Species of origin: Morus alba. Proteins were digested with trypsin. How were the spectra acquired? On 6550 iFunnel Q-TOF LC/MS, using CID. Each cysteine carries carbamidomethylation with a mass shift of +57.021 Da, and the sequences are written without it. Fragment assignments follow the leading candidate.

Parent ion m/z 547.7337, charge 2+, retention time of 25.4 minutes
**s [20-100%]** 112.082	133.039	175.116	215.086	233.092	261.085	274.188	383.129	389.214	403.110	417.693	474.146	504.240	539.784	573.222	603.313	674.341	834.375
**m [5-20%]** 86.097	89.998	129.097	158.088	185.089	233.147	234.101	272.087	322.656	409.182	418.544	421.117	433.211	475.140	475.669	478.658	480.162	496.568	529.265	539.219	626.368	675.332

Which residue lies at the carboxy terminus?
Residue: arginine (R).

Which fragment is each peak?
175.116 y1 | 274.188 y2 | 389.214 y3 | 504.240 y4 | 603.313 y5 | 674.341 y6 | 834.375 y7 | 417.693 y7++ | 261.085 b2 | 421.117 b3 | 409.182 y7-NH3++ | 403.110 b3-H2O | 474.146 b4-H2O | 573.222 b5-H2O | 233.092 a2 | 539.219 prec-NH3++

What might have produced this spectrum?
* EMCAVDDVR	99%